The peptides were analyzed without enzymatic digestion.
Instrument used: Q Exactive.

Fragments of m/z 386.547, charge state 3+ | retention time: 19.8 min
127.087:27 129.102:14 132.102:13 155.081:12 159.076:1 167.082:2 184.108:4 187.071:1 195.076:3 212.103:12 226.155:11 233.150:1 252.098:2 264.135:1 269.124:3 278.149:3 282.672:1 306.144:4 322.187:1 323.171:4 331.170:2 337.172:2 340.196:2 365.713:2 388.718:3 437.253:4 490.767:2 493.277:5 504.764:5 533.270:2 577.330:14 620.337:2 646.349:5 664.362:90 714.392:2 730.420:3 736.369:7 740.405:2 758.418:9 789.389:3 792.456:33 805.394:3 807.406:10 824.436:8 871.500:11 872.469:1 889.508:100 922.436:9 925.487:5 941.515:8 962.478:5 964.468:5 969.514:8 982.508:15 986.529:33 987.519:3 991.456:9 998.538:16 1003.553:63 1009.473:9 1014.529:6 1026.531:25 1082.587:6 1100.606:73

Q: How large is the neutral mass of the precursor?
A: In daltons, 1156.619, from (m/z − 1.00728) × 3.

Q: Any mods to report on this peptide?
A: No reportable modification.

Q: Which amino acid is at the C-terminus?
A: Leucine or isoleucine, written L/I.

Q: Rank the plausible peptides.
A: GPNPKSSRTTL
How sure: almost certain
Competing matches: none found

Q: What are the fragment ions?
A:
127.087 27 a2
129.102 14 unassigned
132.102 13 y1
155.081 12 b2
159.076 1 unassigned
167.082 2 unassigned
184.108 4 int. PN-CO
187.071 1 unassigned
195.076 3 unassigned
212.103 12 int. PN
226.155 11 int. PK
233.150 1 y2
252.098 2 b3-NH3
264.135 1 unassigned
269.124 3 b3
278.149 3 unassigned
282.672 1 unassigned
306.144 4 unassigned
322.187 1 unassigned
323.171 4 unassigned
331.170 2 int. SSR
337.172 2 unassigned
340.196 2 int. NPK
365.713 2 unassigned
388.718 3 unassigned
437.253 4 int. PNPK
490.767 2 unassigned
493.277 5 y9-H2O^2+
504.764 5 b10-H2O^2+
533.270 2 unassigned
577.330 14 y5
620.337 2 unassigned
646.349 5 y6-H2O
664.362 90 y6
714.392 2 unassigned
730.420 3 unassigned
736.369 7 unassigned
740.405 2 unassigned
758.418 9 unassigned
789.389 3 unassigned
792.456 33 y7
805.394 3 unassigned
807.406 10 b8-NH3
824.436 8 b8
871.500 11 y8-H2O
872.469 1 unassigned
889.508 100 y8
922.436 9 unassigned
925.487 5 b9
941.515 8 unassigned
962.478 5 unassigned
964.468 5 unassigned
969.514 8 unassigned
982.508 15 unassigned
986.529 33 y9-NH3
987.519 3 unassigned
991.456 9 unassigned
998.538 16 a10
1003.553 63 y9
1009.473 9 unassigned
1014.529 6 unassigned
1026.531 25 b10
1082.587 6 y10-H2O
1100.606 73 y10

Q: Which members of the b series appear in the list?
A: b2, b3, b8, b9 and b10.